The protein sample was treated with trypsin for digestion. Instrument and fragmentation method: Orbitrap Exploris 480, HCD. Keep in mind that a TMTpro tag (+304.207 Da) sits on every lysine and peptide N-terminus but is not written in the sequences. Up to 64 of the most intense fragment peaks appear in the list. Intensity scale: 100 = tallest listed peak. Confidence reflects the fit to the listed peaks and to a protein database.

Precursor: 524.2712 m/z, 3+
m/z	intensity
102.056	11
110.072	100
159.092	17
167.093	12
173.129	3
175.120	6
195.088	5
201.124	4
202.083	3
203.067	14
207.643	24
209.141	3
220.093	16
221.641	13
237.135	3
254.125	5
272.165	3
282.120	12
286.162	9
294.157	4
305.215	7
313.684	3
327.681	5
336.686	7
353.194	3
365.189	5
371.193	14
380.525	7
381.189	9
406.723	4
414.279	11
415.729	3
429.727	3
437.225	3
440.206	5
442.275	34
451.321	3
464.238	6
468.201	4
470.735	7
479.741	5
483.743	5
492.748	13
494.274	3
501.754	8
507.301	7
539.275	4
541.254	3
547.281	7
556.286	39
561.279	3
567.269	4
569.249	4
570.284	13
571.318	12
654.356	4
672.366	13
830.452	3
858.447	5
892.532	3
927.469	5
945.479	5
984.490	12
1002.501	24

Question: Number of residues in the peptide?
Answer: Residue count: 11.

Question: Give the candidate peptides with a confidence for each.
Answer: HETWSGHVISN
Reliability: 0.99
Other candidates: none found

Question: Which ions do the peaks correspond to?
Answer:
mz,ion
220.09,y2
442.28,b1
221.64,b1^2
571.32,b2
286.16,b2^2
672.37,b3
336.69,b3^2
858.45,b4
429.73,b4^2
945.48,b5
1002.50,b6
501.75,b6^2
570.28,b7^2
202.08,y2-H2O
203.07,y2-NH3
654.36,b3-H2O
327.68,b3-H2O^2
927.47,b5-H2O
464.24,b5-H2O^2
984.49,b6-H2O
492.75,b6-H2O^2
561.28,b7-H2O^2
414.28,a1
830.45,a4
167.09,int(GH-CO)
173.13,int(IS-CO)
195.09,int(GH)
201.12,int(IS)
209.14,int(HV-CO)
237.14,int(HV)
282.12,int(SGH)
294.16,int(GHV)
381.19,int(SGHV)
468.20,int(WSGH)
102.06,immonium E
110.07,immonium H
159.09,immonium W
305.22,whole tag

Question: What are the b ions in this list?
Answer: b1, b2, b3, b4, b5, b6 and b7.

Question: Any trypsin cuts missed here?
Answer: No missed cleavages.

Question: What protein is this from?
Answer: Calcium-regulated heat stable protein 1 (Carhsp1, Q9CR86), residues 138 to 148.